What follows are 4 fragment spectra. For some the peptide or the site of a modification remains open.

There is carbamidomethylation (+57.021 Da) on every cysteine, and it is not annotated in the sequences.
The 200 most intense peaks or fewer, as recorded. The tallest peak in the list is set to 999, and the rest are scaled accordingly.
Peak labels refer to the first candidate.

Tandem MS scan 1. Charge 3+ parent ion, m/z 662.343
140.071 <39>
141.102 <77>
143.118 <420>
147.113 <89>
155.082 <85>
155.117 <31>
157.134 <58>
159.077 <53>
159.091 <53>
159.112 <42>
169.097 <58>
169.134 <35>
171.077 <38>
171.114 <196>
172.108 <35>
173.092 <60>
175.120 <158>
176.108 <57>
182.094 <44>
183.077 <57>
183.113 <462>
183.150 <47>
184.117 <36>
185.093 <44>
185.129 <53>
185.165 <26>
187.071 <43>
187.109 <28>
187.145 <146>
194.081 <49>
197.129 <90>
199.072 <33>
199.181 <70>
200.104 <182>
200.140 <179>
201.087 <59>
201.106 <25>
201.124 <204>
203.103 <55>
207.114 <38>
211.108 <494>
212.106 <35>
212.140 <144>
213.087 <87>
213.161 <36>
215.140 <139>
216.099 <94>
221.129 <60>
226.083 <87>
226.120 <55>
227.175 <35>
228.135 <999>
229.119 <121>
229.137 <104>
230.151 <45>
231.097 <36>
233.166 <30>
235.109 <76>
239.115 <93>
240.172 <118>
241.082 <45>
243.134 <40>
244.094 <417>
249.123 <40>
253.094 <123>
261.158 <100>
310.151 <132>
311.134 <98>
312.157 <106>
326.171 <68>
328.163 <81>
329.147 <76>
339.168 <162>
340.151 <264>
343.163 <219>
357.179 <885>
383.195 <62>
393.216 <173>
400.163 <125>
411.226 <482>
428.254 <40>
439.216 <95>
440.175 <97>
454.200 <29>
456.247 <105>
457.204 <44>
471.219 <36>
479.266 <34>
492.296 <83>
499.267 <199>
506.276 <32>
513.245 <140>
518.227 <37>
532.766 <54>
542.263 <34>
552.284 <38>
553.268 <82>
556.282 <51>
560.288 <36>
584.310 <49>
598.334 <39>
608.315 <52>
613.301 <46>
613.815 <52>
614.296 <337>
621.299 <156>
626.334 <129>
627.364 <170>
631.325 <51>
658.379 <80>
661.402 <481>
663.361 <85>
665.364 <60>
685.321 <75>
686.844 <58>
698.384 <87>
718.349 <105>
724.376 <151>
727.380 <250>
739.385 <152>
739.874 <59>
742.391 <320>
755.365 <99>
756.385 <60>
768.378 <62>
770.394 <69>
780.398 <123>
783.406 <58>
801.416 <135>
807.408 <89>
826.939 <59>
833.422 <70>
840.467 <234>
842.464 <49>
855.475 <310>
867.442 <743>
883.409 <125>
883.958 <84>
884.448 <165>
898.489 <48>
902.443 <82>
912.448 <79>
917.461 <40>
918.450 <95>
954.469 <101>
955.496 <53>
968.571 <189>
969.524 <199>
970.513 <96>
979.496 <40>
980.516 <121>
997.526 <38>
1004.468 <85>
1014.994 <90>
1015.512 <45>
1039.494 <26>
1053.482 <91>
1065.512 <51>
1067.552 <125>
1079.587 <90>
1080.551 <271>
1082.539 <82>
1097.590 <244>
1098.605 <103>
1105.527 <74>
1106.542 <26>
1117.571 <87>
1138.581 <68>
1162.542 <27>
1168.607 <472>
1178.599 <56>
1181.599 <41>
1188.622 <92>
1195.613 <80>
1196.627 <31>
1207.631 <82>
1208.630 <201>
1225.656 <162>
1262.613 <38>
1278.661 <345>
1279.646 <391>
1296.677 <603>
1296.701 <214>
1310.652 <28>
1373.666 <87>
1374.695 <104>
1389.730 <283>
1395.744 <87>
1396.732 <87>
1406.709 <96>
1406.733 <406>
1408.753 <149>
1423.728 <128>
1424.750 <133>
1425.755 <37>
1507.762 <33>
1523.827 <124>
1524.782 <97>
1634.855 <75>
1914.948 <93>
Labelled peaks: nothing assigned
Matches: unidentified

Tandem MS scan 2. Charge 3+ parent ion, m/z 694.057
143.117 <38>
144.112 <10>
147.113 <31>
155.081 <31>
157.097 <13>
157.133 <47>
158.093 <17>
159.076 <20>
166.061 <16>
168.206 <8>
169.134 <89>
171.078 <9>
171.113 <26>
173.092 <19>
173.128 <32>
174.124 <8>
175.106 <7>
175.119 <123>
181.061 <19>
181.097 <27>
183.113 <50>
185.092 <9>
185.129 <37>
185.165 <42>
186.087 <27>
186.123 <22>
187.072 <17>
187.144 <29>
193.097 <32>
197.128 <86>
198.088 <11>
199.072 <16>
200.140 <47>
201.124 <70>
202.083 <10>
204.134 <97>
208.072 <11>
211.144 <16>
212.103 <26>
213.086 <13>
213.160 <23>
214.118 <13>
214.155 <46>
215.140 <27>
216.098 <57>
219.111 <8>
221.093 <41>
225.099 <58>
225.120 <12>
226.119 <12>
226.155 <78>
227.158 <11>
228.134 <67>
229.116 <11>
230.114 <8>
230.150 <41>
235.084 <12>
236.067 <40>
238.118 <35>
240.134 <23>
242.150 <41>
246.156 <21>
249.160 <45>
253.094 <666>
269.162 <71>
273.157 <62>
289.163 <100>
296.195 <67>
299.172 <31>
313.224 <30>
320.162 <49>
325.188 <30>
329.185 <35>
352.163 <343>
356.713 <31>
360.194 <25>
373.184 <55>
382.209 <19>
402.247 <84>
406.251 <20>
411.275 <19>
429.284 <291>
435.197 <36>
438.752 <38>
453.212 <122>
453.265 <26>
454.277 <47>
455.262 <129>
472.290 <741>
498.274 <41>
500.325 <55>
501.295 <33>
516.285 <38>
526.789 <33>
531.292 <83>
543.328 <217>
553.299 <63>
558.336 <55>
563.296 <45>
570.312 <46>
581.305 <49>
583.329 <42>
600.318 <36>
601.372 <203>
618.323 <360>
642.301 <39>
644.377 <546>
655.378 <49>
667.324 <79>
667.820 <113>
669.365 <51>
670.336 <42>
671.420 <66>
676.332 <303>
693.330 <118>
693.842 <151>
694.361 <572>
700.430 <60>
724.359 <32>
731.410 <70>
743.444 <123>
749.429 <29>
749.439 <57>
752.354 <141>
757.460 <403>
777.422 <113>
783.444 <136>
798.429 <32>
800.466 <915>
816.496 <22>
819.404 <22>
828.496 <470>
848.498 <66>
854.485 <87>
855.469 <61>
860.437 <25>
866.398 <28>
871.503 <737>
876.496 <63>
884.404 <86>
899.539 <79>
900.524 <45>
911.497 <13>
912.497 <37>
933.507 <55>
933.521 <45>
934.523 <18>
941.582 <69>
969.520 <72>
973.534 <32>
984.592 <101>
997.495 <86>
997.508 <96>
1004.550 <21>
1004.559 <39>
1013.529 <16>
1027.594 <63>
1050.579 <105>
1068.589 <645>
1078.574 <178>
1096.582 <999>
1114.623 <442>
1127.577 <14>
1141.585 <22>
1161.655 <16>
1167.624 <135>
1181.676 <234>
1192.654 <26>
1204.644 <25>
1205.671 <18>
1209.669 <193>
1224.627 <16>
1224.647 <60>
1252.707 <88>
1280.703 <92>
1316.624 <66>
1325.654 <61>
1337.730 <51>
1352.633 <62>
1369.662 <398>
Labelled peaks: y(1) +K (147.113), y(2) +G (204.134), y(4) +PK[Carbamyl] (472.290), y(5) +A (543.328), y(6) +T (644.377), y(7) +V (743.444), y(8) +G (800.466), y(9) +A (871.503), y(10) +I (984.592), b(2) +DH (253.094), b(3) +V (352.163), b(4) +T (453.212), b(5) +K (581.305), b(7) +PV (777.422), b(8) +V (876.496), b(8) 2+ (438.752), b(9) +G (933.521), b(10) +Y (1096.582), b(11) +I (1209.669), b(12) +A (1280.703), b(13) +G (1337.730), b(13) 2+ (669.365), y(2)-H2O (186.123), y(4)-H2O (454.277), y(4)-NH3 (455.262), y(4)-NH3 2+ (228.134), y(8)-NH3 (783.444), y(9)-NH3 (854.485), b(2)-H2O (235.084), b(4)-H2O (435.197), b(5)-H2O (563.296), b(10)-H2O (1078.574), b(11)-NH3 (1192.654), a(2) (225.099), a(7) (749.429), a(8) (848.498), a(10) (1068.589), a(11) (1181.676), a(12) (1252.707), int(TA-H2O) (155.081), int(VG) (157.097), int(IA-CO) (157.133), int(PV-CO) (169.134), int(TA) (173.092), int(VT-CO) (173.128), int(VT-H2O) (183.113), int(IA) (185.129), int(GY-CO) (193.097), int(PV) (197.128), int(VT) (201.124), int(GY) (221.093), int(KP) (226.155), int(TK) (230.150), int(IAG) (242.150), int(PK[Carbamyl]) (269.162), int(VGY) (320.162), int(AGVT) (329.185), int(PVVGY) (516.285), int(KP) 13C (227.158), b(9) 13C (934.523)
Matches:
#1 DHVTKPVVGYIAGVTAPK[Carbamyl]GK	90%
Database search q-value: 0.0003

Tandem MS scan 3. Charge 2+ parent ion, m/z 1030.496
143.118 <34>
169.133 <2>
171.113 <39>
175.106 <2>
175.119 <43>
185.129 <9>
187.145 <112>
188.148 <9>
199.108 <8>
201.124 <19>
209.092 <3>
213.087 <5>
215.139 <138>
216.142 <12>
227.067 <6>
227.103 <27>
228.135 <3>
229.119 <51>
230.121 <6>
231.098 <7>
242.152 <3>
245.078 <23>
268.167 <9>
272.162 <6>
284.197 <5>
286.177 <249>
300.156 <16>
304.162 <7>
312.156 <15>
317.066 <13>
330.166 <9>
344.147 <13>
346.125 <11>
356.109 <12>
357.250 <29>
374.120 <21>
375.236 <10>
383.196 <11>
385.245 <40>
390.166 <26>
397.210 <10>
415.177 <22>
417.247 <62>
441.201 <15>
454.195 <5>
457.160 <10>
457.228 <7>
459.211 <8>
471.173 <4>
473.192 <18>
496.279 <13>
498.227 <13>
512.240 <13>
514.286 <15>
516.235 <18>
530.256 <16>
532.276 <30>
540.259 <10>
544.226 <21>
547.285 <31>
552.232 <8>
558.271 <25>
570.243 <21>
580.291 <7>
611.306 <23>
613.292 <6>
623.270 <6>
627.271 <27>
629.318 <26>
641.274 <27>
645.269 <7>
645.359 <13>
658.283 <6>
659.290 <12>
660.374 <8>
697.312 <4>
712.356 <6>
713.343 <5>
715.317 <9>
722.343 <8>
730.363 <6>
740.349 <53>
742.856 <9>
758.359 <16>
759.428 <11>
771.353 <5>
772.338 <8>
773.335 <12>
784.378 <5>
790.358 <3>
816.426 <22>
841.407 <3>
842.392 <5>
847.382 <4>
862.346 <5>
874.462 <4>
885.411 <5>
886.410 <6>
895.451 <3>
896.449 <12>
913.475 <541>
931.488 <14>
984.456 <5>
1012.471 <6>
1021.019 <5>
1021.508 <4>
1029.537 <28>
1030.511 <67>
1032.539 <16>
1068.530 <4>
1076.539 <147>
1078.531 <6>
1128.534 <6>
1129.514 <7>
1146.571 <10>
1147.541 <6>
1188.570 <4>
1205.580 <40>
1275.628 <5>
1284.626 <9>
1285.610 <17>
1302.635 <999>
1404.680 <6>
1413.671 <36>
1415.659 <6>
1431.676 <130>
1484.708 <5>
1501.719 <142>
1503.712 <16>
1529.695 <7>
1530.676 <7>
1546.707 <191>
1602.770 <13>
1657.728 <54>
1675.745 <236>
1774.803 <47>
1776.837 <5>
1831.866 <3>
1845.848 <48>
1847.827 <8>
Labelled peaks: y(1) +R (175.119), y(2) +E (304.162), y(3) +L (417.247), y(4) +D (532.276), y(5) +L (645.359), y(7) +GN (816.426), y(8) +P (913.475), y(9) +Y (1076.539), y(10) +E (1205.580), y(11) +P (1302.635), y(12) +E (1431.676), y(13) +D (1546.707), y(14) +E (1675.745), y(15) +V (1774.803), y(16) +A (1845.848), b(2) +TI (215.139), b(3) +A (286.177), b(4) +V (385.245), b(5) +E (514.286), b(6) +D (629.318), b(7) +E (758.359), b(9) +PE (984.456), y(8)-NH3 (896.449), y(9)-NH3 2+ (530.256), y(11)-H2O (1284.626), y(11)-NH3 (1285.610), y(12)-H2O (1413.671), y(14)-H2O (1657.728), b(3)-H2O (268.167), b(5)-H2O (496.279), b(6)-H2O (611.306), b(7)-H2O (740.349), b(10)-H2O (1129.514), a(2) (187.145), a(4) (357.250), a(7) (730.363), int(AV-CO) (143.118), int(AV) (171.113), int(IA) (185.129), int(EP-CO) (199.108), int(VE-CO) (201.124), int(EP-H2O) (209.092), int(ED-H2O) (227.067), int(EP) (227.103), int(NL) (228.135), int(VE) (229.119), int(ED) (245.078), int(IAV) (284.197), int(AVE) (300.156), int(VED) (344.147), int(EDE-H2O) (356.109), int(EDE) (374.120), int(PEY) (390.166), int(EDEP) (471.173), int(VEDE) (473.192), int(PEYPGN) (658.283), a(2) 13C (188.148), b(2) 13C (216.142), int(VE) 13C (230.121)
Matches:
#1 TIAVEDEPEYPGNLDLER	99%
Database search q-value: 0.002

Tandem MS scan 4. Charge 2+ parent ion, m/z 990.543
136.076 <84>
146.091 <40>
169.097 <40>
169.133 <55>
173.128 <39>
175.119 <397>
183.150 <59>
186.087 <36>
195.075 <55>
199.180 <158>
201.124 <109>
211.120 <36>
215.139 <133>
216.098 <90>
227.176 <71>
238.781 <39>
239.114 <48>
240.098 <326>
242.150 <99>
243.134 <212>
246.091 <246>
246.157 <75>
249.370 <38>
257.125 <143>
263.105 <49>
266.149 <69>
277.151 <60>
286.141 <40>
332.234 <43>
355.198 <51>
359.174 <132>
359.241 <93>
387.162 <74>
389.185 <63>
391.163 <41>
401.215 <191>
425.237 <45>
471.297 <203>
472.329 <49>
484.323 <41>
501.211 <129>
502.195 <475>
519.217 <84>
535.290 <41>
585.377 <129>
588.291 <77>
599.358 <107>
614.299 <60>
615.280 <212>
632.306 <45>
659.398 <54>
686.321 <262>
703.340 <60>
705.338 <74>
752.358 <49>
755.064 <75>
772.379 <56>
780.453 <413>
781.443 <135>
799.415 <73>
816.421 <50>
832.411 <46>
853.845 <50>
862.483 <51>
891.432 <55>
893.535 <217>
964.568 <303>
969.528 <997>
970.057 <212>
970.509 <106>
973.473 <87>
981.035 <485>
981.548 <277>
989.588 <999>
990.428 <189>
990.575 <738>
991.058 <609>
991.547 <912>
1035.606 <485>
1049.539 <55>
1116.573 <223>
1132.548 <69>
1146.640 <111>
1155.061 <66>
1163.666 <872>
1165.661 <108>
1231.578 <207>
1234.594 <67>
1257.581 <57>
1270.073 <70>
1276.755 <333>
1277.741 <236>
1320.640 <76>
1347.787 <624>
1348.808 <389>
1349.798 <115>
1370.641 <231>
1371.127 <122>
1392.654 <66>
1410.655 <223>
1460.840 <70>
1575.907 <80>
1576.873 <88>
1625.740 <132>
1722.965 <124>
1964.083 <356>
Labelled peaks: y(1) +R (175.119), y(2) +A (246.157), y(3) +I (359.241), y(4) +I (472.329), y(7) +GNH (780.453), y(8) +I (893.535), y(9) +A (964.568), y(10) +A (1035.606), y(11) +Q (1163.666), y(12) +I (1276.755), y(13) +A (1347.787), y(15) +DI (1575.907), y(16) +F (1722.965), b(2) +QQ (257.125), b(4) +FD (519.217), b(5) +I (632.306), b(6) +A (703.340), b(7) +I (816.421), y(11)-NH3 (1146.640), b(2)-H2O (239.114), b(2)-NH3 (240.098), b(3)-NH3 (387.162), b(4)-H2O (501.211), b(4)-NH3 (502.195), b(5)-H2O (614.299), b(5)-NH3 (615.280), b(6)-NH3 (686.321), p-H2O 2+ (981.035), int(II-CO) (199.180), int(II) (227.176), int(IQ) (242.150), int(FD) (263.105), int(QFD) (391.163)
Matches:
#1 QQFDIAIQAAIGNHIIAR selected as M+1	99%
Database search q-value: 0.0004

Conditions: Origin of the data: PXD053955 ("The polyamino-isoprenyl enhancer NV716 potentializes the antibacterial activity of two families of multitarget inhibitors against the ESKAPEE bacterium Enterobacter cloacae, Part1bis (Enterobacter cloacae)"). The sample was obtained from Enterobacter cloacae. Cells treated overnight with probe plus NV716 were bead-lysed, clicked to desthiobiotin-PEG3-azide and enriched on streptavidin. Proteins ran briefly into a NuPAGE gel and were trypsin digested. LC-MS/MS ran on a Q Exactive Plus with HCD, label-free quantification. Proteolytic enzyme: trypsin. Note that the instrument was Q Exactive Plus. Note that fragments of known charge are reported as if singly charged.